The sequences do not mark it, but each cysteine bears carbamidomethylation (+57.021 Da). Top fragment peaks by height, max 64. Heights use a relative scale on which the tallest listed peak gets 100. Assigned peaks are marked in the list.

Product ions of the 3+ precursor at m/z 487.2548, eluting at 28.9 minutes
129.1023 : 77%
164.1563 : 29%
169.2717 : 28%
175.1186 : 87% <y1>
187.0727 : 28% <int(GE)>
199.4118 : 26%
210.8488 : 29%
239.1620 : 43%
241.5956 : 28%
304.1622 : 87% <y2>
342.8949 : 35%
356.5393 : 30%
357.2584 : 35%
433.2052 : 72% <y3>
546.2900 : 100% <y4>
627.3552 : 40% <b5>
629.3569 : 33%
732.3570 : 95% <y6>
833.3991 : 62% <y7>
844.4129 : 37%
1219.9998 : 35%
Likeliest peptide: VRNKETGELEER
P(correct): 0.99
Calculated monoisotopic mass: 1458.7427 Da
Precursor mass error: -0.1 ppm
Cleavages seen: 6 of 11
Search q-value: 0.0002
Protein match: KOW domain-containing protein (LtaPh_2517100, A0A640KIY1)
Location: 193-204
Precursor neutral mass: 1458.743 Da

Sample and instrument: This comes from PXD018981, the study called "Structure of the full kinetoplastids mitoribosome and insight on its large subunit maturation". The study's record names Leishmania tarentolae and Trypanosoma cruzi cruzi. Proteins were proteolysed with trypsin. Note that the instrument was Q Exactive.